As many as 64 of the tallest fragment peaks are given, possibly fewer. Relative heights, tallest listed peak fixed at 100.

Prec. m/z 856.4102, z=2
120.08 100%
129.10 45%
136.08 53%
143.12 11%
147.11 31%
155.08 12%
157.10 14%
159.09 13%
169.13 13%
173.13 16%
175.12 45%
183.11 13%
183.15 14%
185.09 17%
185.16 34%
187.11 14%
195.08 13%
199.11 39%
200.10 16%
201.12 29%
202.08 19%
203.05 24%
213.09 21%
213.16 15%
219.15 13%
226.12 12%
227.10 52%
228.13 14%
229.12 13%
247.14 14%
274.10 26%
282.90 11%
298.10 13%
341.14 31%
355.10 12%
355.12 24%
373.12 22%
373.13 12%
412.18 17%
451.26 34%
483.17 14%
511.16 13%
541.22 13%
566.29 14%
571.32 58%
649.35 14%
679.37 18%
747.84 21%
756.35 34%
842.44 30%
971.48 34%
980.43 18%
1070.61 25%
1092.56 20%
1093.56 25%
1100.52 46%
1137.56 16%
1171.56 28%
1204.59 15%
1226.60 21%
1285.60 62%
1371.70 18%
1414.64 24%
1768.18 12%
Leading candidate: LSPENAEEYIDYLR [0.99]
Precursor error: -2.5 ppm; Share of listed intensity explained: 37%; Backbone bonds with an ion: 11 of 13; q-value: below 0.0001; Protein: Pre-mRNA-splicing factor SYF1 (XAB2, A0A671XFX3); Taxon: Sparus aurata; Observed mass: 1710.806 Da; Residues the ladder does not order: L1-S2, Y12-L13
Ions assigned: 1285.60 [y10+] | 136.08 [imm Y] | 1100.52 [y8+] | 175.12 [y1+] | 971.48 [y7+] | 756.35 [y12++] | 451.26 [y3+] | 341.14 [internal PEN] | 842.44 [y6+] | 201.12 [b2+] | 1171.56 [y9+] | 1414.64 [y11+] | 747.84 [y12-NH3++] | 679.37 [y5+] | 412.18 [internal PENA] | 173.13 [a2+] | 566.29 [y4+] | 541.22 [internal PENAE] | 183.11 [b2-H2O+]

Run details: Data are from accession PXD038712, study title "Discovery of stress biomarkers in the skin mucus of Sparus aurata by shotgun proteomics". The sample material stems from Sparus aurata. The sample: material: skin mucus; treatment: repeated net-handling. Enzyme: trypsin. Mass spectrometer used: Q Exactive.